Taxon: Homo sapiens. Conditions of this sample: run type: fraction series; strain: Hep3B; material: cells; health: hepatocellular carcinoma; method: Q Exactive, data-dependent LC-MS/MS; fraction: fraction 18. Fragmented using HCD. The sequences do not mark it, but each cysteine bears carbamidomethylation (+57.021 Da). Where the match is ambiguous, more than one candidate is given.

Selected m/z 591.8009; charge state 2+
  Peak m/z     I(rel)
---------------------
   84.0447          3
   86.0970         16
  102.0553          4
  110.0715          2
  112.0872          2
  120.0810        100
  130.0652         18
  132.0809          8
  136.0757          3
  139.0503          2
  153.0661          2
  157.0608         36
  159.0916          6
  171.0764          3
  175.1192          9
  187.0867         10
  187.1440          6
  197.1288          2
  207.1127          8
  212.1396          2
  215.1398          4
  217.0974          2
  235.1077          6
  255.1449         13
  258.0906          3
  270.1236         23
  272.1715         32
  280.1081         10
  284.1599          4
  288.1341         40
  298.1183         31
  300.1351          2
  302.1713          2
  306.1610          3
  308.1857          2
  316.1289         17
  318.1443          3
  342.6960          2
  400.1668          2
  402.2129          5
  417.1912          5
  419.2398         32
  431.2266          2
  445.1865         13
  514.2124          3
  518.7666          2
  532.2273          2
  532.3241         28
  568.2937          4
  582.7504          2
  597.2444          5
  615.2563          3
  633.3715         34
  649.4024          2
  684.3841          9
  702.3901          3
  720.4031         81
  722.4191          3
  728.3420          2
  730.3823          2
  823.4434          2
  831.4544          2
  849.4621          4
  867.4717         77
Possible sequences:
- EWFSTLFPR (99%)
Mods: none
Precursor error: +0.3 ppm
Explained intensity: 77%
Bonds covered: 7 of 8
Residues the ladder does not order: E1-W2
Peak annotations: 120.0810 immonium F, 720.4031 y6, 867.4717 y7, 288.1341 a2, 633.3715 y5, 272.1715 y2, 419.2398 y3, 298.1183 b2-H2O, 532.3241 y4, 316.1289 b2, 86.0970 immonium L/I, 255.1449 y2-NH3, 445.1865 b3-H2O, 175.1192 y1, 207.1127 int. FS-CO, 187.1440 int. TL-CO, 159.0916 immonium W, 235.1077 int. FS, 402.2129 y3-NH3, 215.1398 int. TL, 102.0553 a1, 849.4621 y7-H2O, 284.1599 int. STL-H2O, 84.0447 immonium E-H2O, 702.3901 y6-H2O, 217.0974 int. FS-H2O, 197.1288 int. TL-H2O, 302.1713 int. STL, 308.1857 y5-H2O++, 518.7666 y8-NH3++, 112.0872 immonium R-NH3